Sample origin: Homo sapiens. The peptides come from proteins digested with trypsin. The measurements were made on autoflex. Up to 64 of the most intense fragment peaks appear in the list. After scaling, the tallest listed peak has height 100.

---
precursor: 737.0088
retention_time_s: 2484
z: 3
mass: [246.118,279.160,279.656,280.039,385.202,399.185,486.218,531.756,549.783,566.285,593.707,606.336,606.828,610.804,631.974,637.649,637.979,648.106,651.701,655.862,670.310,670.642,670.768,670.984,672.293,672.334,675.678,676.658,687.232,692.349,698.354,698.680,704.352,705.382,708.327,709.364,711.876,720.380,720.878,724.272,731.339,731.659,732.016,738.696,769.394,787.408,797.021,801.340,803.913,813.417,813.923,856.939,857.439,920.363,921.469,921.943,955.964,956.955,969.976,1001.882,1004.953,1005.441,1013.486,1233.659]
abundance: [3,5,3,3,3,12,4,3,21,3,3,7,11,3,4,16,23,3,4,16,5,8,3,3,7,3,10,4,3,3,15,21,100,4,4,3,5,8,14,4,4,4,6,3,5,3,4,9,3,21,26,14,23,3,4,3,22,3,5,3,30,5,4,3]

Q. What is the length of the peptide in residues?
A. 18 residues in total.

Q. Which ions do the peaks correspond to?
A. 279.16: y4^2, 672.33: y5, 769.39: y6, 385.20: y6^2, 549.78: y9^2, 606.34: y10^2, 655.86: y11^2, 720.38: y12^2, 813.42: y13^2, 856.94: y14^2, 921.47: y15^2, 1004.95: y16^2, 670.31: y16^3, 711.88: y12-NH3^2, 955.96: y16-H3PO4^2, 399.19: b4-H3PO4, 486.22: b5-H3PO4, 672.29: b6-H3PO4, 801.34: b7-H3PO4, 1013.49: b9-H3PO4, 704.35: precursor-H3PO4^3, 731.34: precursor-NH3^3, 670.64: y16^3 13C, 813.92: y13^2 13C, 857.44: y14^2 13C

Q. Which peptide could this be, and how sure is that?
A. {"SLS[Phospho]ESWEVINSKPDERPR": "highly likely, 95%"}